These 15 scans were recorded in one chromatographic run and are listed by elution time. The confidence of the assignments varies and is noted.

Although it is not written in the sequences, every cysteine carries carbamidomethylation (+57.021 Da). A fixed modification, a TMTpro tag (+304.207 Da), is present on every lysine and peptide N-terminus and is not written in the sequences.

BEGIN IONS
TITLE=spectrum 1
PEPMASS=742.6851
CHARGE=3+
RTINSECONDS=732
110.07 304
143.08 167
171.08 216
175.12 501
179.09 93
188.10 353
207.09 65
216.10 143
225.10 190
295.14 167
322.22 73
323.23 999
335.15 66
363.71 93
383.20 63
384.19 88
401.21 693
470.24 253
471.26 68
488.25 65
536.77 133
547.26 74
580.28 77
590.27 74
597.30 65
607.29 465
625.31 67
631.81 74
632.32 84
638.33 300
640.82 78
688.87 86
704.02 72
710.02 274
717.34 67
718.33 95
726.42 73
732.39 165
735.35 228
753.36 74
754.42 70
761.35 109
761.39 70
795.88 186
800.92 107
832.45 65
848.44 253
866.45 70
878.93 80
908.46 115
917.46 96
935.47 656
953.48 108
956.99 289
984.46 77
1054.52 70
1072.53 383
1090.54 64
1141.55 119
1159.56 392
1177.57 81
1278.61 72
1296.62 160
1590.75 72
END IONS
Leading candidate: NTPSQHSHSIQHS[+79.9663]PER (prob. 85%) or NTPSQHSHS[+79.9663]IQHSPER (prob. 15%)
The doubt is over which residue is modified.
Molecular formula: C83[13C]7H142N29[15N]2O33P
Explained peaks, assuming the first: 110.07 is imm H, 175.12 is y1+, 188.10 is SQ-CO internal, 207.09 is HS-H2O internal, 216.10 is SQ internal, 225.10 is HS internal, 383.20 is y3-H2O+, 384.19 is y3-NH3+, 401.21 is y3+, 470.24 is y4-H3PO4+, 536.77 is y9-H3PO4++, 580.28 is y10-H3PO4++, 597.30 is b8++, 607.29 is y5-H3PO4+, 631.81 is b9-H2O++, 640.82 is b9++, 710.02 is precursor-H3PO4+++, 735.35 is y6-H3PO4+, 761.39 is b11++, 832.45 is b5+, 848.44 is y7-H3PO4+, 935.47 is y8-H3PO4+, 1072.53 is y9-H3PO4+, 1159.56 is y10-H3PO4+, 1296.62 is y11-H3PO4+

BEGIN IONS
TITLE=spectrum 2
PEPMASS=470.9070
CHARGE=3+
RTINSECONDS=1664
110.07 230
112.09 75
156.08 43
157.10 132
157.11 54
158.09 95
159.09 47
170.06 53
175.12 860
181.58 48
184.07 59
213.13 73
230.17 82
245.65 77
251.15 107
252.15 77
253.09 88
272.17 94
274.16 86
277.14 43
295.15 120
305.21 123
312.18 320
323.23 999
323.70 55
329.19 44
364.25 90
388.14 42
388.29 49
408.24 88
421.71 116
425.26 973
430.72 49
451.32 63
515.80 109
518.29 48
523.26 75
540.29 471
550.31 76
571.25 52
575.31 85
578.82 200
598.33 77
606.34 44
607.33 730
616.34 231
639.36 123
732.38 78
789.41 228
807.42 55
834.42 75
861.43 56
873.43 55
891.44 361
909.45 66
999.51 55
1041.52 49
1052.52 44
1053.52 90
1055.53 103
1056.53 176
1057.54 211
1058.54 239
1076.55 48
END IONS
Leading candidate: VGGSS[+79.9663]VDLHR (prob. 55%) or VGGS[+79.9663]SVDLHR (prob. 40%)
The doubt is over which residue is modified.
Explained peaks, assuming the first: 110.07 is imm H, 112.09 is imm R-NH3, 157.11 is y1-H2O+, 158.09 is y1-NH3+, 175.12 is y1+, 213.13 is y3++, 295.15 is y2-NH3+, 305.21 is intact tag, 312.18 is y2+, 408.24 is y3-NH3+, 425.26 is y3+, 523.26 is y4-NH3+, 540.29 is y4+, 639.36 is y5+, 909.45 is y9-H3PO4+

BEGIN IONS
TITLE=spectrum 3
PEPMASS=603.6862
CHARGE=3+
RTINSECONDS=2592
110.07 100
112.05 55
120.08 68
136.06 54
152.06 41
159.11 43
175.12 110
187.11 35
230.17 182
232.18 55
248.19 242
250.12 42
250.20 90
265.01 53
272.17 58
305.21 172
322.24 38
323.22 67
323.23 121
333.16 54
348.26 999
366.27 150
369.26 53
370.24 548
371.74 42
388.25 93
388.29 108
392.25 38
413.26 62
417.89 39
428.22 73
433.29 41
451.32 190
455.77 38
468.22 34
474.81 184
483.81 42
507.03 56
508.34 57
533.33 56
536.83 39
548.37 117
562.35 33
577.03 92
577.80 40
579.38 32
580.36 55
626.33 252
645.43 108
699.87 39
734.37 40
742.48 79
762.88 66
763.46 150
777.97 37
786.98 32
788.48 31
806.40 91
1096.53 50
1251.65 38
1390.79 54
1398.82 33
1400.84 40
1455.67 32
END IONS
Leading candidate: KQT[+79.9663]PSAGK (prob. 90%)
Molecular formula: C58[13C]21H137N14[15N]6O24P; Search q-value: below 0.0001
Explained peaks: 305.21 is intact tag, 369.26 is b1++, 433.29 is b2++, 451.32 is y1+, 474.81 is b3-H3PO4++, 508.34 is y2+, 562.35 is y3-NH3+, 579.38 is y3+, 763.46 is y5+

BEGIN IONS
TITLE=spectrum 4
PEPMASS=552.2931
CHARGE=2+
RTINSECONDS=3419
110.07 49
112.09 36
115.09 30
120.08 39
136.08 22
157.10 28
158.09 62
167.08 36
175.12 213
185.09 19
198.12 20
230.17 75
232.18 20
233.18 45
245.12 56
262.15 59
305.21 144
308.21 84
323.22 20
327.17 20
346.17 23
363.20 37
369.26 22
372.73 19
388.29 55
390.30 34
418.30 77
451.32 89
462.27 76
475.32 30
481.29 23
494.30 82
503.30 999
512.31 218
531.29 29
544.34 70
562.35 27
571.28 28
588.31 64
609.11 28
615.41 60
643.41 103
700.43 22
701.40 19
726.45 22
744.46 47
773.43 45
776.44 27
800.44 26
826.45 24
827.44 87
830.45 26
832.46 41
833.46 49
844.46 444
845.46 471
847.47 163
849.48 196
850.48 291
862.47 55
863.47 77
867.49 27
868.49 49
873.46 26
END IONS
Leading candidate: IGS[+79.9663]VTSR (prob. 95%)
Molecular formula: C37[13C]7H80N11[15N]2O17P
Explained peaks: 112.09 is imm R-NH3, 158.09 is y1-NH3+, 175.12 is y1+, 245.12 is y2-NH3+, 262.15 is y2+, 305.21 is intact tag, 346.17 is y3-NH3+, 363.20 is y3+, 390.30 is a1+, 418.30 is b1+, 462.27 is y4+, 475.32 is b2+, 503.30 is precursor-H3PO4++, 531.29 is y5-H3PO4+, 544.34 is b3-H3PO4+, 588.31 is y6-H3PO4+, 643.41 is b4-H3PO4+, 744.46 is b5-H3PO4+

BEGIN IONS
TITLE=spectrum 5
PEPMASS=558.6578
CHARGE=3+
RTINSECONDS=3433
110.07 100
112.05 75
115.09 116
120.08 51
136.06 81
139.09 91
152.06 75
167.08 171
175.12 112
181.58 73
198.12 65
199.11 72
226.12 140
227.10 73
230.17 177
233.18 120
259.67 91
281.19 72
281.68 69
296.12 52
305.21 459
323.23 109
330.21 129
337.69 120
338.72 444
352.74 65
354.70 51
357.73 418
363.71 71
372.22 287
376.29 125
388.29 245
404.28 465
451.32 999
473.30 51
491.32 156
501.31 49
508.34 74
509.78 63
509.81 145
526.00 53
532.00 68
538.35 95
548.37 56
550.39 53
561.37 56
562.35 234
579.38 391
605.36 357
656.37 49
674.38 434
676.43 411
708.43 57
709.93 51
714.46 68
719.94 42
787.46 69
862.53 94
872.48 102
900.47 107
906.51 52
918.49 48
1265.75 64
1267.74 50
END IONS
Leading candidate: GRIT[+79.9663]PSQVK (prob. 98%)
Molecular formula: C58[13C]14H127N16[15N]4O22P; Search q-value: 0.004
Explained peaks: 259.67 is b2++, 305.21 is intact tag, 357.73 is b4-H3PO4++, 451.32 is y1+, 501.31 is b2-NH3+, 526.00 is precursor-H3PO4+++, 550.39 is y2+, 714.46 is b4-H3PO4+, 862.53 is y5+

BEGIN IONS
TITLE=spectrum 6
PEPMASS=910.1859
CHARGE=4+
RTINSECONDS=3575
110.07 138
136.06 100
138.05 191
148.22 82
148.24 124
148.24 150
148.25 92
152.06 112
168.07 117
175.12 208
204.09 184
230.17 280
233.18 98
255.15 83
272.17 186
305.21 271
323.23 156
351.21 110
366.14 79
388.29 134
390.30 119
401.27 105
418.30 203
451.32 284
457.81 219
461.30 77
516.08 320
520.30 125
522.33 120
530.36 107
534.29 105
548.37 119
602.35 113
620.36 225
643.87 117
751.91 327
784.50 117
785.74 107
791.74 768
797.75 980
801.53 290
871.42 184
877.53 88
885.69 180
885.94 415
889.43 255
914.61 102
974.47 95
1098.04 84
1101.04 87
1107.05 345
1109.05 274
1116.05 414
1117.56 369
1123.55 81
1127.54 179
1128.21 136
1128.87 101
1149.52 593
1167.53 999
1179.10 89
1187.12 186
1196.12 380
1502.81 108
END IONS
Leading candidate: ISDS[+79.9663]ESEDPPRHQASDSENEELPKPR (prob. 60%) or ISDSES[+79.9663]EDPPRHQASDSENEELPKPR (prob. 20%) or ISDSESEDPPRHQAS[+79.9663]DSENEELPKPR (prob. 10%)
The doubt is over which residue is modified.
Explained peaks, assuming the first: 110.07 is imm H, 175.12 is y1+, 255.15 is y2-NH3+, 272.17 is y2+, 305.21 is intact tag, 351.21 is PPR internal, 390.30 is a1+, 401.27 is y4++, 418.30 is b1+, 457.81 is y5++, 522.33 is y6++, 602.35 is b3-H2O+, 620.36 is b3+, 643.87 is y8++, 751.91 is y10++, 784.50 is y4-NH3+, 797.75 is y18+++, 801.53 is y4+, 885.69 is precursor-H3PO4++++, 885.94 is precursor-H3PO4++++ isotope, 914.61 is y5+, 1149.52 is b8-H3PO4+, 1187.12 is y18-H2O++, 1196.12 is y18++, 1502.81 is y10+

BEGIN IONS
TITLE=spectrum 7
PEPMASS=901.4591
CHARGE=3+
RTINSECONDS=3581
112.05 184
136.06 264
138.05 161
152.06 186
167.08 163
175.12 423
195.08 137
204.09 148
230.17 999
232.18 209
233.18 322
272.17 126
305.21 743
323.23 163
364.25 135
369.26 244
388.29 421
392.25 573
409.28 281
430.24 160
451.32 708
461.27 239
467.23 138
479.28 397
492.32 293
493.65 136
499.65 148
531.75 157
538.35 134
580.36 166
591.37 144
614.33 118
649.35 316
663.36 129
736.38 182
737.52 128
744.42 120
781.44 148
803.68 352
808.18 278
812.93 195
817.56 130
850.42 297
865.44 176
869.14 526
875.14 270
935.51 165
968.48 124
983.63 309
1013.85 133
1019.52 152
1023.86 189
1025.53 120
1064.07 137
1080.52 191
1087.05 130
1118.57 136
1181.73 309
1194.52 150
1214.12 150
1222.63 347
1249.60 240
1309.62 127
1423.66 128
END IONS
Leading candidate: SQESGGTESAANPTPS[+79.9663]PIRK (prob. 98%)
Molecular formula: C98[13C]14H187N28[15N]4O42P
Explained peaks: 305.21 is intact tag, 364.25 is a1+, 392.25 is b1+, 409.28 is y4++, 451.32 is y1+, 591.37 is y8-H3PO4++, 649.35 is b3+, 736.38 is b4+, 817.56 is y4+, 850.42 is b6+, 983.63 is y6-H3PO4+, 1080.52 is b8+, 1181.73 is y8-H3PO4+, 1309.62 is b11+, 1423.66 is b12+

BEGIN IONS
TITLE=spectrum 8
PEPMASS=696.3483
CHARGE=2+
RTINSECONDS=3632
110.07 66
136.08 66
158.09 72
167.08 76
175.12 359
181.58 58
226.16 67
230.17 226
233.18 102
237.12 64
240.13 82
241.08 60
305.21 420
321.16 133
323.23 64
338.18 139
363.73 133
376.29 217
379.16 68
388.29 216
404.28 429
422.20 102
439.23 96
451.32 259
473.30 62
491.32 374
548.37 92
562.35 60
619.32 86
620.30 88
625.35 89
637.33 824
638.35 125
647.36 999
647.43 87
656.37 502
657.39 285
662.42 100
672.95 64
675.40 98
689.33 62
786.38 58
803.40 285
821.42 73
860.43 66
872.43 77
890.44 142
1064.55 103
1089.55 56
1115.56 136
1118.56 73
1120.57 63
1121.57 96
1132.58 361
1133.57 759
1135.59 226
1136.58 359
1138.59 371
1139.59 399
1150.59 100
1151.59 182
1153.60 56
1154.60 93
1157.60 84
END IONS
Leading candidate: VSPS[+79.9663]PTTYR (prob. 95%)
Molecular formula: C52[13C]7H96N13[15N]2O21P
Explained peaks: 136.08 is imm Y, 158.09 is y1-NH3+, 175.12 is y1+, 305.21 is intact tag, 321.16 is y2-NH3+, 338.18 is y2+, 376.29 is a1+, 404.28 is b1+, 422.20 is y3-NH3+, 439.23 is y3+, 473.30 is b2-H2O+, 491.32 is b2+, 619.32 is y5-H2O+, 620.30 is y5-NH3+, 637.33 is y5+, 647.36 is precursor-H3PO4++, 657.39 is b4-H3PO4+, 803.40 is y7-H3PO4+, 890.44 is y8-H3PO4+

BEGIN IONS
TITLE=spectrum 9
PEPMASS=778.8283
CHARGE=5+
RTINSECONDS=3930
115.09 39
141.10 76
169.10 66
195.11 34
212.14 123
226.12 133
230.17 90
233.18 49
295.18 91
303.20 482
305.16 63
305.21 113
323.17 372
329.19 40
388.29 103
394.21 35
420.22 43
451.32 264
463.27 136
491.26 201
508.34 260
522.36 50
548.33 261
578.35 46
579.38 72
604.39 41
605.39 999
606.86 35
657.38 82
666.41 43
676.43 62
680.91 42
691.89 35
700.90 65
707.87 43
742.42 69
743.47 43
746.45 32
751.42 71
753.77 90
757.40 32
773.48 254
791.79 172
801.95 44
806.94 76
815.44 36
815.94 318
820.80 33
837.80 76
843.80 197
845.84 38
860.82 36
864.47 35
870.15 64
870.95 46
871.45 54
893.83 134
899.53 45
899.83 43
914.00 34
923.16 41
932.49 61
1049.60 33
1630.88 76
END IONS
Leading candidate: KETTSGTSTEPVKNSS[+79.9663]PAPPQPAPGK (prob. 80%) or KETTSGTSTEPVKNS[+79.9663]SPAPPQPAPGK (prob. 20%)
The doubt is over which residue is modified.
Explained peaks, assuming the first: 141.10 is PA-CO internal, 169.10 is PA internal, 195.11 is PP internal, 226.12 is PQ internal, 303.20 is y3++, 305.21 is intact tag, 323.17 is PPQ internal, 394.21 is APPQ internal, 420.22 is PPQP internal, 451.32 is y1+, 491.26 is PAPPQ internal, 508.34 is y2+, 548.33 is y8++, 578.35 is b5++, 605.39 is y3+, 606.86 is b6++, 657.38 is b7++, 676.43 is y4+, 691.89 is b8-H2O++, 700.90 is b8++, 742.42 is b9-H2O++, 743.47 is PVKN internal, 751.42 is b9++, 753.77 is b13+++, 773.48 is y5+, 791.79 is b14+++, 806.94 is b10-H2O++, 815.94 is b10++, 820.80 is b15+++, 864.47 is b11++, 914.00 is b12++, 932.49 is b18+++, 1630.88 is b10+

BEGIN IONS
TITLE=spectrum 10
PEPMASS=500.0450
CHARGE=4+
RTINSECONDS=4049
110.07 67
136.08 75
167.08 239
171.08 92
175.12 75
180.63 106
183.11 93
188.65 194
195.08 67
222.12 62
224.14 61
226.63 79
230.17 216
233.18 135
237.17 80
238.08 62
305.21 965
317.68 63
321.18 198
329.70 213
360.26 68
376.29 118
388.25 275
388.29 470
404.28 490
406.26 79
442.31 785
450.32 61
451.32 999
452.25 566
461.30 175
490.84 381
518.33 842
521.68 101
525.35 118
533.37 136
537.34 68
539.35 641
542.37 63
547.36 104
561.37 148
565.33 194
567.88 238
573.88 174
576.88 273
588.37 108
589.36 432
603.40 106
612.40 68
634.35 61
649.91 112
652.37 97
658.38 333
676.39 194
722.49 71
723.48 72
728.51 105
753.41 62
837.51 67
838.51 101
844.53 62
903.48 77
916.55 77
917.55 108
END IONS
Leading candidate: VNASASS[+79.9663]LKK (prob. 50%) or VNASAS[+79.9663]SLKK (prob. 50%)
The doubt is over which residue is modified.
Explained peaks, assuming the first: 305.21 is intact tag, 376.29 is a1+, 404.28 is b1+, 442.31 is y2++, 451.32 is y1+, 518.33 is b2+, 533.37 is y4-H3PO4++, 561.37 is a3+, 576.88 is y5-H3PO4++, 589.36 is b3+, 612.40 is y6-H3PO4++, 658.38 is b4-H2O+, 676.39 is b4+, 903.48 is b7-H3PO4+

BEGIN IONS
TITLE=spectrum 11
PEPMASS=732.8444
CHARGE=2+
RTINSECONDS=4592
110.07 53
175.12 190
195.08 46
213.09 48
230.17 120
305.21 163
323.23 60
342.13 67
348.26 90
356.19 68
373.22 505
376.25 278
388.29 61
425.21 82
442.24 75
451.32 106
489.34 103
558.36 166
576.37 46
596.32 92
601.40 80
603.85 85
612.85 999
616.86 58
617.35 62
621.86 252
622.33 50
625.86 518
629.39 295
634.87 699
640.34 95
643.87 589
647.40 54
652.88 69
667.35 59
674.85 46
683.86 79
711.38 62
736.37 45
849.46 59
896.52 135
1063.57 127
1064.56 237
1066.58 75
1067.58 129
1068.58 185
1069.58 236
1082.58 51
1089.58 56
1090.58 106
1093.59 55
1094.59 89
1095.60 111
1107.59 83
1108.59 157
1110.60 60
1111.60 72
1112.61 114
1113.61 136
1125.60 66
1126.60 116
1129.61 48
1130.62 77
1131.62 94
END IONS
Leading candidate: AIS[+79.9663]APTS[+79.9663]PTR (prob. 90%) or AISAPT[+79.9663]S[+79.9663]PTR (prob. 5%)
The doubt is over which residue is modified.
Molecular formula: C50[13C]7H100N14[15N]2O24P2
Explained peaks, assuming the first: 175.12 is y1+, 305.21 is intact tag, 348.26 is a1+, 356.19 is y3-NH3+, 373.22 is y3+, 376.25 is b1+, 442.24 is y4-H3PO4+, 489.34 is b2+, 558.36 is b3-H3PO4+, 629.39 is b4-H3PO4+, 640.34 is y6-H3PO4+, 683.86 is precursor-H3PO4++, 711.38 is y7-H3PO4+

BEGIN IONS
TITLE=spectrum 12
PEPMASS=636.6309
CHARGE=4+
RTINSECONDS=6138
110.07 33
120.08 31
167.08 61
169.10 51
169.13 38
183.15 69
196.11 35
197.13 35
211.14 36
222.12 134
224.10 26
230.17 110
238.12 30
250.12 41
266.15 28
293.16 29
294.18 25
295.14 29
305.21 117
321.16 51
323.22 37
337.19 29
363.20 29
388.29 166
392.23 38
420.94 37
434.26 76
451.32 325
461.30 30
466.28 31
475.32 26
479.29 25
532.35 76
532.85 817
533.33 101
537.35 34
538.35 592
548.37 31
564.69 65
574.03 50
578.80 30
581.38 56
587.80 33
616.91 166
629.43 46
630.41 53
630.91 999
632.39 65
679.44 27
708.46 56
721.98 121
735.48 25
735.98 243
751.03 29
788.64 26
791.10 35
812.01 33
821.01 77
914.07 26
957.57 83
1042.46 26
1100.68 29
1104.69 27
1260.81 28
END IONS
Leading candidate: EVVKPVPITS[+79.9663]PAVSK (prob. 80%) or EVVKPVPIT[+79.9663]SPAVSK (prob. 20%)
The doubt is over which residue is modified.
Explained peaks, assuming the first: 169.10 is PA internal, 169.13 is PV-CO internal, 183.15 is PI-CO internal, 197.13 is PV internal, 211.14 is PI internal, 294.18 is PVP internal, 305.21 is intact tag, 434.26 is b1+, 451.32 is y1+, 532.85 is b4++, 533.33 is b2+, 538.35 is y2+, 581.38 is b5++, 629.43 is VKP internal, 630.91 is b6++, 632.39 is b3+, 679.44 is b7++, 708.46 is y4+, 735.98 is b8++, 821.01 is b10-H3PO4++, 1260.81 is b6+

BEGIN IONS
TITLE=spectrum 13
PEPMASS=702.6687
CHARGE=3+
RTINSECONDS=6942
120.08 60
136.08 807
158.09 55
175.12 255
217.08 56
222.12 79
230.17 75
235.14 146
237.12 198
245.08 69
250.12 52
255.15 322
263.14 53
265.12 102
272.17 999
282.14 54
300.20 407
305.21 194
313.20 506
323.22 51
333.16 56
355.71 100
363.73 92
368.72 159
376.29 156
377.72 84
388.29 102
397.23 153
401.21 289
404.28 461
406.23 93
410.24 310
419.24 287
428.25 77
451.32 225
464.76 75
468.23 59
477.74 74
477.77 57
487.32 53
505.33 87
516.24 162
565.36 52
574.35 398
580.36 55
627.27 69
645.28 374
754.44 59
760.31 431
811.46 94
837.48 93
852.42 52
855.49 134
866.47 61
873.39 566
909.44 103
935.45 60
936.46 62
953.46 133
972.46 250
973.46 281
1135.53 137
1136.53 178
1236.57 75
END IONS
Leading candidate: VTS[+79.9663]PTTYVLDEDEPR (prob. 98%)
Molecular formula: C82[13C]7H142N19[15N]2O35P; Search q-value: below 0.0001
Explained peaks: 136.08 is imm Y, 158.09 is y1-NH3+, 175.12 is y1+, 217.08 is DE-CO internal, 235.14 is YV-CO internal, 237.12 is TY-CO internal, 245.08 is DE internal, 255.15 is y2-NH3+, 263.14 is YV internal, 265.12 is TY internal, 272.17 is y2+, 305.21 is intact tag, 376.29 is a1+, 401.21 is y3+, 404.28 is b1+, 487.32 is b2-H2O+, 505.33 is b2+, 516.24 is y4+, 574.35 is b3-H3PO4+, 627.27 is y5-H2O+, 645.28 is y5+, 760.31 is y6+, 852.42 is b5-H2O+, 873.39 is y7+, 953.46 is b6-H2O+, 972.46 is y8+, 973.46 is y8+ isotope, 1135.53 is y9+, 1136.53 is y9+ isotope, 1236.57 is y10+

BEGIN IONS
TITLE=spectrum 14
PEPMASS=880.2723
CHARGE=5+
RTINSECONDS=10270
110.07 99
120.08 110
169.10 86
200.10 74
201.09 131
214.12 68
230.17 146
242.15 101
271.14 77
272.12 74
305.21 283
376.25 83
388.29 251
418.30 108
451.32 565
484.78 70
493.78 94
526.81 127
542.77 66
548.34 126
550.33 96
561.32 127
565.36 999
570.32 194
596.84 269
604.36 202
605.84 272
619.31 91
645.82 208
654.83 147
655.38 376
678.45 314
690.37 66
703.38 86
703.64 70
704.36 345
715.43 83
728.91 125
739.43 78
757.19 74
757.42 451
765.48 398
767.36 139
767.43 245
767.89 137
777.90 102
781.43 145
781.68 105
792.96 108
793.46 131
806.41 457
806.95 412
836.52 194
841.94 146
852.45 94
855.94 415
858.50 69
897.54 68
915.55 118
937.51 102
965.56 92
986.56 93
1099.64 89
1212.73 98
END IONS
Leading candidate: ILS[+79.9663]DVTHSAVFGVPASKS[+79.9663]TQLLQAAAAEASLNK (prob. 20%) or ILS[+79.9663]DVTHSAVFGVPAS[+79.9663]KSTQLLQAAAAEASLNK (prob. 20%) or ILSDVT[+79.9663]HSAVFGVPASKS[+79.9663]TQLLQAAAAEASLNK (prob. 20%) or ILSDVT[+79.9663]HSAVFGVPAS[+79.9663]KSTQLLQAAAAEASLNK (prob. 15%)
The doubt is over which residue is modified.
Explained peaks, assuming the first: 110.07 is imm H, 120.08 is imm F, 169.10 is PA internal, 200.10 is QA internal, 201.09 is AE internal, 214.12 is AAA internal, 242.15 is QL internal, 271.14 is QAA internal, 272.12 is AAE internal, 305.21 is intact tag, 418.30 is b1+, 451.32 is y1+, 526.81 is b7-H3PO4++, 548.34 is y2-NH3+, 565.36 is y2+, 570.32 is b8-H3PO4++, 605.84 is b9-H3PO4++, 619.31 is b8++, 645.82 is b9-H2O++, 654.83 is b9++, 655.38 is b10-H3PO4++, 678.45 is y3+, 704.36 is b10++, 715.43 is b4-H3PO4+, 728.91 is b11-H3PO4++, 757.42 is b12-H3PO4++, 765.48 is y4+, 777.90 is b11++, 793.46 is y13-H2O++, 806.41 is b12++, 806.95 is b13-H3PO4++, 836.52 is y5+, 855.94 is b13++, 915.55 is b6-H3PO4+, 965.56 is y6+

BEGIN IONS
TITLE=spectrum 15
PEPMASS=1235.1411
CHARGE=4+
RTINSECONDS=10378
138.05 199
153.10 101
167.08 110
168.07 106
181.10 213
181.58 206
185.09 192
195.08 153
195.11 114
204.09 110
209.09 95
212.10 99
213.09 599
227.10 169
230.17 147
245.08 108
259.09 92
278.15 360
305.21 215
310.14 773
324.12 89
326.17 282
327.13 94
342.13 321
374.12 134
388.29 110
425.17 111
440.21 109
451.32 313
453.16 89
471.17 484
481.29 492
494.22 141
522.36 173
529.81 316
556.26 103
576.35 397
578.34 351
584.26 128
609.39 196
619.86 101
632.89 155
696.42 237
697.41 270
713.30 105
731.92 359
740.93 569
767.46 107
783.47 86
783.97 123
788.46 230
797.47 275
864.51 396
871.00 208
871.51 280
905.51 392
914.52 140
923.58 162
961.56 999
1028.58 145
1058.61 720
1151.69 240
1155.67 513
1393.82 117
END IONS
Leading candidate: GKEIDLESIFSLNPDLVPDEEIEPSPET[+79.9663]PPPPASSAK (prob. 45%) or GKEIDLESIFSLNPDLVPDEEIEPS[+79.9663]PETPPPPASSAK (prob. 40%) or GKEIDLESIFS[+79.9663]LNPDLVPDEEIEPSPETPPPPASSAK (prob. 10%)
The doubt is over which residue is modified.
Explained peaks, assuming the first: 167.08 is PS-H2O internal, 185.09 is PS internal, 195.11 is PP internal, 209.09 is EP-H2O internal, 212.10 is NP internal, 213.09 is PD internal, 227.10 is EP internal, 245.08 is DE internal, 259.09 is EE internal, 305.21 is intact tag, 324.12 is PDE-H2O internal, 326.17 is PDL internal, 327.13 is NPD internal, 342.13 is PDE internal, 374.12 is DEE internal, 440.21 is LNPD internal, 451.32 is y1+, 471.17 is PDEE internal, 481.29 is y7++, 522.36 is y2+, 529.81 is y8++, 576.35 is b5++, 578.34 is y9++, 584.26 is PDEEI internal, 609.39 is y3+, 619.86 is y10-H3PO4++, 632.89 is b6++, 696.42 is y4+, 697.41 is b7++, 713.30 is PDEEIE internal, 731.92 is b8-H2O++, 740.93 is b8++, 767.46 is y5+, 788.46 is b9-H2O++, 797.47 is b9++, 864.51 is y6+, 871.00 is b10++, 871.51 is b10++ isotope, 905.51 is b11-H2O++, 914.52 is b11++, 923.58 is b3+, 961.56 is y7+, 1058.61 is y8+, 1151.69 is b5+, 1155.67 is y9+, 1393.82 is b7+

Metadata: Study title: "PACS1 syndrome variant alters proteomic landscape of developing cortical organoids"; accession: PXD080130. This sample is of Homo sapiens origin. Experimental condition: material: cortical organoids. Proteins were digested with trypsin. Fragmentation: HCD; instrument: Orbitrap Fusion Lumos.